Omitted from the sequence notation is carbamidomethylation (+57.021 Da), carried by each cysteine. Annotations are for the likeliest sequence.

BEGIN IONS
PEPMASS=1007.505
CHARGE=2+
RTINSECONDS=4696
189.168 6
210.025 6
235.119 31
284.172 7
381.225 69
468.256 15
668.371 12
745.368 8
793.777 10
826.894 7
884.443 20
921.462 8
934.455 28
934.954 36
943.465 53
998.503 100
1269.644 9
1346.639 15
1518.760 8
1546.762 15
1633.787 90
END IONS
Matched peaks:
internal-PH: 235.119
y2: 284.172
y3: 381.225
y4: 468.256
y6: 668.371
b6: 745.368
y8: 884.443
b17^2: 934.455
b17^2 iso1: 934.954
precursor-H2O^2: 998.503
y12: 1269.644
b12: 1346.639
a14: 1518.760
b14: 1546.762
b15: 1633.787
Proposed peptide: MRSIQESLGQSESLSPHK
Confidence: very likely
Also possible: none in contention
Modifications: none | Molecular formula: C83H140N26O30S | Matched intensity: 84% | Backbone bonds with an ion: 7 of 17 | Neutral mass: 2012.995 Da | Order not shown by the fragments: M1-E6, S7-Q10, S11-E12, S13-L14

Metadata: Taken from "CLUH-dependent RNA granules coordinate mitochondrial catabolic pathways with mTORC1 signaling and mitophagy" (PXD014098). The sample under study is from Mus musculus. Experimental condition: material: primary hepatocytes; genotype: liver-specific Cluh knockout. The digestion used trypsin. Instrument: Q Exactive, HCD.